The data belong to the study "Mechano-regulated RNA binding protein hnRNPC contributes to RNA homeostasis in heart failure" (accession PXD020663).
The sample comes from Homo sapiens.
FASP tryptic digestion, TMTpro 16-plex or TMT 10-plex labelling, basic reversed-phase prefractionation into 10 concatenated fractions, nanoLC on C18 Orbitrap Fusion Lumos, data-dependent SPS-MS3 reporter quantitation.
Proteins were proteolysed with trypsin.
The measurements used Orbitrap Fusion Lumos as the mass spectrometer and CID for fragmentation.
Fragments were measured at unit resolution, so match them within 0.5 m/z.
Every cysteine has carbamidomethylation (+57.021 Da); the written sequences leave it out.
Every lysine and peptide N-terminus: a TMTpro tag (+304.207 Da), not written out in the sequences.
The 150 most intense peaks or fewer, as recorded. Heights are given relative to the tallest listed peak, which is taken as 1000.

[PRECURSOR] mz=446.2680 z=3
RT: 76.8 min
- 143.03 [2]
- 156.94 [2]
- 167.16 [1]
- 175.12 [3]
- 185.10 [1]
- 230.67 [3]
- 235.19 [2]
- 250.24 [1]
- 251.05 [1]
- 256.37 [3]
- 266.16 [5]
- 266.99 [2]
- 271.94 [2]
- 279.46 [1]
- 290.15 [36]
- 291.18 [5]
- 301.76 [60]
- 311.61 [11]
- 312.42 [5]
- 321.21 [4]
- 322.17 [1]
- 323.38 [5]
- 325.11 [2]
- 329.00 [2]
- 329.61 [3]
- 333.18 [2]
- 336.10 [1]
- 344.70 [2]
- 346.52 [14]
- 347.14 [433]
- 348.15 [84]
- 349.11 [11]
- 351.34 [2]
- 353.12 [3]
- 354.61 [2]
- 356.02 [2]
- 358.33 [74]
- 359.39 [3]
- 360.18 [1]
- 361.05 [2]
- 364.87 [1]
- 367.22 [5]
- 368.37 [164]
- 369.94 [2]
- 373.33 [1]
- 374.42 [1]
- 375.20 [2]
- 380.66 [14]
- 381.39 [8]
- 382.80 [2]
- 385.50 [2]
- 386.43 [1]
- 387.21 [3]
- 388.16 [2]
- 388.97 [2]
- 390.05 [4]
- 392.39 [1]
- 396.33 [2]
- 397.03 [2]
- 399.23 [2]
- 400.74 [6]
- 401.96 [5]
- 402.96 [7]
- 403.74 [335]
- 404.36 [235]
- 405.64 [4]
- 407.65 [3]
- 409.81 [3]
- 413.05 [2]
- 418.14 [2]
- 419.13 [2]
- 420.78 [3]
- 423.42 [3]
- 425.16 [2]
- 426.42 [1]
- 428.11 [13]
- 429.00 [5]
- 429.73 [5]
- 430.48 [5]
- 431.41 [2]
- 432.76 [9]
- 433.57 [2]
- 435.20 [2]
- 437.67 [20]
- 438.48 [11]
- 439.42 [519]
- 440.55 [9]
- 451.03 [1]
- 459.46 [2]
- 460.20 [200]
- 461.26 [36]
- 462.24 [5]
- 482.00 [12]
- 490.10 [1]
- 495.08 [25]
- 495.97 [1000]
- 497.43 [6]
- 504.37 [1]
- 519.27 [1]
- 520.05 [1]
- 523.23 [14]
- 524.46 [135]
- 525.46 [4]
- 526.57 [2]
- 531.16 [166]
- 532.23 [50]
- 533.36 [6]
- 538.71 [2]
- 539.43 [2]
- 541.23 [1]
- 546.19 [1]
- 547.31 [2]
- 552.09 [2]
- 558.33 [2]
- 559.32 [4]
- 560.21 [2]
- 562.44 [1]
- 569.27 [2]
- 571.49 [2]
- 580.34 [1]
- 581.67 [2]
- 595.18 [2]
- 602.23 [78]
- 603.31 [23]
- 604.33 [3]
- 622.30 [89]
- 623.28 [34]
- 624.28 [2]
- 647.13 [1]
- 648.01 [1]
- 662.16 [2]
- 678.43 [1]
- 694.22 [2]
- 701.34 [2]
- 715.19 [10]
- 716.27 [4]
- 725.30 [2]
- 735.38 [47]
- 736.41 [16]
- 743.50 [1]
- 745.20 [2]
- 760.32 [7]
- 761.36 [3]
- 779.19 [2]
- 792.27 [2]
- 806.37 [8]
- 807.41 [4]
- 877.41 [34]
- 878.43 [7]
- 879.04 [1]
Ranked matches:
1. FAVIAAIGDR (prob. 0.99)
Mods: only the fixed ones
Elemental formula: C55[13C]7H102N14[15N]2O16
Theoretical neutral mass: 1335.7835 Da
Intensity explained: 82%
From protein: Myosin-7 (MYH7, P12883)
Protein positions: 195-204
Assignments:
y2: 290.15
y6++: 301.76
y3: 347.14
y7++: 358.33
b4++: 368.37
b5++: 403.74
b6++: 439.42
y4: 460.20
y4 13C: 461.26
b7++: 495.97
b8++: 524.46
y5: 531.16
y5 13C: 532.23
y6: 602.23
y6 13C: 603.31
b3: 622.30
b3 13C: 623.28
b4: 735.38
b4 13C: 736.41
b6: 877.41
b6 13C: 878.43